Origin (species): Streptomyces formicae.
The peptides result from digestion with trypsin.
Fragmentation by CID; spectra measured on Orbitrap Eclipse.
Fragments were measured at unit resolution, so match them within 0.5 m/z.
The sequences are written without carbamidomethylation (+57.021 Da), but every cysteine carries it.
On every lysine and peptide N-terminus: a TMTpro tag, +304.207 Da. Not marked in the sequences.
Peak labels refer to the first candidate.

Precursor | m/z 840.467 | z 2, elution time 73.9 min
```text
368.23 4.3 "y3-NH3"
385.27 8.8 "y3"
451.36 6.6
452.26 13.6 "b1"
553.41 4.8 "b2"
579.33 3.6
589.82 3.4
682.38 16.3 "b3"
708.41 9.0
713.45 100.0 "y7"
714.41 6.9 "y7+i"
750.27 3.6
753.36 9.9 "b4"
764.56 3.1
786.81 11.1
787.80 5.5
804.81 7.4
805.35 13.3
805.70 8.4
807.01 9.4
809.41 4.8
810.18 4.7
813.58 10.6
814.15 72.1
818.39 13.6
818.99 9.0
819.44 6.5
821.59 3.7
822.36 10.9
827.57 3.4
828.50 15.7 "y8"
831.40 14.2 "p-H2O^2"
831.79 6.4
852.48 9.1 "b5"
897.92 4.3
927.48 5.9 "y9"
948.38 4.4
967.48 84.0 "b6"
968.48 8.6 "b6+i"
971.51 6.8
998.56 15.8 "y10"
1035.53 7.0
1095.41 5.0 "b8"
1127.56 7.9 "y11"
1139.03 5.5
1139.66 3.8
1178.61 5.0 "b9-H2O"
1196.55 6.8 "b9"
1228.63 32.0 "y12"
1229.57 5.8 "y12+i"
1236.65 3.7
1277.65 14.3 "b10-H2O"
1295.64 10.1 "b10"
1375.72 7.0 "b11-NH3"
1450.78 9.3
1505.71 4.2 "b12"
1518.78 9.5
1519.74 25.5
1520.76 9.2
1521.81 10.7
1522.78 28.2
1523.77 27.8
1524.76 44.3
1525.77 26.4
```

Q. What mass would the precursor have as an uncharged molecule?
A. 1678.919 Da, found by subtracting 1.00728 from the m/z and multiplying the difference by 2.

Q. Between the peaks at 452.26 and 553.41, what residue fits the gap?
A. The step is 101.15; threonine (T) has residue mass 101.05 and matches it.

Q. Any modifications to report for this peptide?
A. No modification to report.

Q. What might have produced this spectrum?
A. FTEAVDGATVPLR
P(correct): 0.99

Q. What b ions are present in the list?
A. b1, b2, b3, b4, b5, b6, b8, b9, b10 and b12.

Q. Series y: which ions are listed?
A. y3, y7, y8, y9, y10, y11 and y12.